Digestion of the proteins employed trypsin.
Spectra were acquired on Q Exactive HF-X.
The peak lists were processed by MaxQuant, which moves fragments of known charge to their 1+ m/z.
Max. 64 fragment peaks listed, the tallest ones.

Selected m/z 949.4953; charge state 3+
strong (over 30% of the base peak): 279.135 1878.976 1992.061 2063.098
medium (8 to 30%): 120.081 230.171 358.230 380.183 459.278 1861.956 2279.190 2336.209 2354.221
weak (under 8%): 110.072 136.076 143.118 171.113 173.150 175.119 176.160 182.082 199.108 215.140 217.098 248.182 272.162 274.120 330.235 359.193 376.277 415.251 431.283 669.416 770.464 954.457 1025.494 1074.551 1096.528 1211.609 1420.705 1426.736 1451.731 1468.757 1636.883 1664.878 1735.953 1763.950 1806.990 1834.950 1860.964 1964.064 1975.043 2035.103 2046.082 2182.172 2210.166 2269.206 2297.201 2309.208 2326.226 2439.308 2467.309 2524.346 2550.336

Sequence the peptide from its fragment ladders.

With m/z 949.4953 and charge 3+, the precursor has a neutral mass of 2845.464 Da.

y ladder (C-terminus first), start = water + proton (19.018):
y1 182.082: +163.064 = Y
y2 279.135: +97.053 = P
y3 380.183: +101.048 = T
From the final y ion to the whole peptide (MH+): 2466.29 = unidentified residues

For the b series, read from the N-terminus and start from a proton (1.007):
b1 358.230: +357.223 = Q with the terminal +229.16
b2 459.278: +101.048 = T
b4 669.416: +210.138 = perhaps L/I + P (order unknown)
b5 770.464: +101.048 = T
b ion 1074.551: +304.087 = unidentified residues
b ion 1211.609: +137.058 = H
b ion 1468.757: +257.148 = perhaps R + T (order unknown)
b ion 1664.878: +196.121 = perhaps P + V (order unknown)
b ion 1763.950: +99.072 = V
b ion 1878.976: +115.026 = D
b ion 1992.061: +113.085 = L/I
b ion 2063.098: +71.037 = A
b ion 2210.166: +147.068 = F
b ion 2297.201: +87.035 = S
b ion 2354.221: +57.020 = G
b ion 2467.309: +113.088 = L/I
End of the b ladder to MH+ - H2O: 361.15 = unidentified residues

From these steps alone: (+229.16)-QT[210.138 Da]T[304.087 Da]H[257.148 Da][196.121 Da]VDLAFSGLTPY. I and L are not distinguished.

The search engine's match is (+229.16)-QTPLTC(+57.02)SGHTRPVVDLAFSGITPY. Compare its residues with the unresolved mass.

The gap of 210.138 is PL, calculated 210.137.
The gap of 304.087 is C(+57.02)SG, calculated 304.084.
The gap of 257.148 is TR, calculated 257.149.
The gap of 196.121 is PV, calculated 196.121.
The whole peptide comes to 2845.464 Da, against 2845.464 measured.

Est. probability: 99%
Labelled peaks: 110.07 = imm H | 120.08 = imm F | 136.08 = imm Y | 143.12 = internal-GI-CO | 171.11 = internal-GI | 182.08 = y1+ | 199.11 = internal-TP | 215.14 = internal-LT | 230.17 = cleaved tag | 272.16 = internal-GIT | 279.14 = y2+ | 330.24 = a1+ | 358.23 = b1+ | 359.19 = internal-SGIT | 380.18 = y3+ | 431.28 = a2+ | 459.28 = b2+ | 669.42 = b4+ | 770.46 = b5+ | 1074.55 = b8+ | 1211.61 = b9+ | 1451.73 = b11-NH3+ | 1468.76 = b11+ | 1636.88 = a13+ | 1664.88 = b13+ | 1735.95 = a14+ | 1763.95 = b14+ | 1860.96 = b15-H2O+ | 1861.96 = b15-NH3+ | 1878.98 = b15+ | 1964.06 = a16+ | 1975.04 = b16-NH3+ | 1992.06 = b16+ | 2035.10 = a17+ | 2046.08 = b17-NH3+ | 2063.10 = b17+ | 2182.17 = a18+ | 2210.17 = b18+ | 2269.21 = a19+ | 2279.19 = b19-H2O+ | 2297.20 = b19+ | 2326.23 = a20+ | 2336.21 = b20-H2O+ | 2354.22 = b20+ | 2439.31 = a21+ | 2467.31 = b21+ | 2550.34 = b22-H2O+